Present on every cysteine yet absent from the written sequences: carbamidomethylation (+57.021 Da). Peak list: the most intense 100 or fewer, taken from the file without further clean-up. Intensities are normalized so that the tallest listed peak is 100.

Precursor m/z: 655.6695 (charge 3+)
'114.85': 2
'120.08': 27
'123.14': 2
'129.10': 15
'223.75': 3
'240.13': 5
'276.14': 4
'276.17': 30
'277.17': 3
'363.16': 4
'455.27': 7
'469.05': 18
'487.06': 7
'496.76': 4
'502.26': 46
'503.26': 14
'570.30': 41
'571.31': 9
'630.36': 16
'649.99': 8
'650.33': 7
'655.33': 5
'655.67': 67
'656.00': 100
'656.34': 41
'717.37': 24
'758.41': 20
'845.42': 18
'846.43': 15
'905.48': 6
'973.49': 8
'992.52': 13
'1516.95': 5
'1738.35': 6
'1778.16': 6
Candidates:
* RAINDFQQSFQKPETR, probability 99%
Mods: none | Calculated monoisotopic mass: 1963.9864 Da | Precursor error: +0.1 ppm | Cleavages seen: 10 of 15 | Protein: RIB43A-like with coiled-coils protein 2 (RIBC2, Q9H4K1) | Residues: 97-112 | Protein's organism: Homo sapiens | Observed mass: 1963.987 Da | Order not fixed by the main ion series: R1-N4, P13-E14, T15-R16
Peak labels: precursor³⁺ 13C 656.00; precursor³⁺ 655.67; y4 502.26; precursor³⁺ 13C2 656.34; b5 570.30; y2 276.17; immonium F 120.08; b6 717.37; y6 758.41; b7 845.42; y5 630.36; b7 13C 846.43; y4 13C 503.26; y8 992.52; b5 13C 571.31; b8 973.49; precursor-NH3³⁺ 649.99; precursor-NH3³⁺ 13C 650.33; b4 455.27; y7 905.48; y8²⁺ 496.76; y2 13C 277.17

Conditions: Source organism: Homo sapiens. MS/MS fragmentation: HCD.